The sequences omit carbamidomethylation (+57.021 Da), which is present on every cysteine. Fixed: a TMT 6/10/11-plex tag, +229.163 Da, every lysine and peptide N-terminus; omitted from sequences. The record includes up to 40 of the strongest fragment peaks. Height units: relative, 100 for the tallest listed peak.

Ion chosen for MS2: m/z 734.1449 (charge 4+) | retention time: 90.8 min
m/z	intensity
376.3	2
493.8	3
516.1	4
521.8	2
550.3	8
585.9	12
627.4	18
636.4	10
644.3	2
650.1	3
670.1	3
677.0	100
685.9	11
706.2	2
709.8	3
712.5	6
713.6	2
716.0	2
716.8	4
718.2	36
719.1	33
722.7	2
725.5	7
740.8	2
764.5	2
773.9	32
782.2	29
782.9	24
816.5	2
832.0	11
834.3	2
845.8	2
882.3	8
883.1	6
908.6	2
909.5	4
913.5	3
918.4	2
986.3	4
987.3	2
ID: LNATN[Deamidated]IELATVQPGQNFHMFTK, probability 40%; or LN[Deamidated]ATNIELATVQPGQNFHMFTK, probability 40%
Peaks accounted for (best match):
- y1, 376.3
- y10 2+, 718.2
- y11 2+, 782.2
- y12 2+, 832.0
- b9 2+, 585.9
- b10 2+, 636.4
- b11 2+, 685.9
- b11-H2O 2+, 677.0

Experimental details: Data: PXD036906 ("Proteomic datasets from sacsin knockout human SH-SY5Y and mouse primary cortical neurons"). The sample was taken from Mus musculus. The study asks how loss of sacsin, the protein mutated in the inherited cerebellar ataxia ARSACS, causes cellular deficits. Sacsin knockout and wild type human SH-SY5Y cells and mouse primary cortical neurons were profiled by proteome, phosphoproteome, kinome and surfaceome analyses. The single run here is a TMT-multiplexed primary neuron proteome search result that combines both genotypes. Peptides were produced with trypsin as the protease. Acquired with CID fragmentation. Fragment m/z values are accurate only to about 0.5.